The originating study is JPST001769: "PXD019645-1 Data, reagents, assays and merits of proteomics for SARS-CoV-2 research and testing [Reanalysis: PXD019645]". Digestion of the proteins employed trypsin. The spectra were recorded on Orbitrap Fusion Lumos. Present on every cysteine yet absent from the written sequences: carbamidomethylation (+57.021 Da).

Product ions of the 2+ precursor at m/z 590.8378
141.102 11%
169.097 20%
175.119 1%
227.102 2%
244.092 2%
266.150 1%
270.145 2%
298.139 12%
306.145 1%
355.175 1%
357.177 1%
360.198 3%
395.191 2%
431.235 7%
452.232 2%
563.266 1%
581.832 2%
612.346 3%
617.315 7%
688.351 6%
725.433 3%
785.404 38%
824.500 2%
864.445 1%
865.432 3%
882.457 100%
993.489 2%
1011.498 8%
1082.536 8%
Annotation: 612.35: y6 | 725.43: y7 | 824.50: y8 | 244.09: b2 | 357.18: b3 | 581.83: p-H2O(2+)
Match: QDIVLSGAHIK, probable
Mods: none; Monoisotopic mass: 1179.6612 Da; Precursor mass error: -0.1 ppm; Cleavages seen: 4 of 10